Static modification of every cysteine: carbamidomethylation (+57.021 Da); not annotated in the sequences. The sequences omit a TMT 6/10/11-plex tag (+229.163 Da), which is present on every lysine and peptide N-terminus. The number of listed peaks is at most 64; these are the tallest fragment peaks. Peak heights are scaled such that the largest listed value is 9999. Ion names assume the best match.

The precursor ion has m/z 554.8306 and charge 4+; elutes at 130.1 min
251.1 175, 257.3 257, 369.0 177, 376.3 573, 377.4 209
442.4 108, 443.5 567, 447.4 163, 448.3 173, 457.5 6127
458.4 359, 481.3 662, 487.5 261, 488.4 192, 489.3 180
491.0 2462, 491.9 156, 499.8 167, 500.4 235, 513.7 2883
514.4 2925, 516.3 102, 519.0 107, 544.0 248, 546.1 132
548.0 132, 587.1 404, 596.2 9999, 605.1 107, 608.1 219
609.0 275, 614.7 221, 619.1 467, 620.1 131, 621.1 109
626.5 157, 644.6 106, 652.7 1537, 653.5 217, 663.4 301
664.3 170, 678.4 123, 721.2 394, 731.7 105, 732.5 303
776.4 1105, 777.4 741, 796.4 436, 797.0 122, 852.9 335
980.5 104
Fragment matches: 257.3 [y2^2+], 376.3 [y1], 377.4 [y1 13C], 457.5 [b6^2+], 491.0 [y6^2+], 513.7 [b7^2+], 596.2 [y8^2+], 619.1 [b9^2+], 652.7 [y9^2+], 663.4 [b4], 664.3 [b4 13C], 721.2 [y10^2+], 776.4 [b5]
Possible sequences:
* QSAFLHLPLPEQIHK | high, 99%
Modified residues: only the fixed ones
Theoretical neutral mass: 2215.2883 Da
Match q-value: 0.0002
Protein match: Integrator complex subunit 4 (INTS4, Q96HW7)
Residues: 805-819
Taxon: Homo sapiens
Precursor neutral mass: 2215.293 Da

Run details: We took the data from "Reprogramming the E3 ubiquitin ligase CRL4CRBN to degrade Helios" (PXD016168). This sample is of Homo sapiens origin. Recorded for this sample: run type: fraction series; strain: Jurkat; material: cells; health: T-cell acute lymphoblastic leukemia cell line; time: 4 hours; tmt channels: vehicle (DMSO) x3, ALV1 1 µM, ALV2 1 µM; fraction: 1. Protease used: trypsin. Which instrument and fragmentation? Orbitrap Fusion Lumos and CID. Fragments were measured at unit resolution, so match them within 0.5 m/z.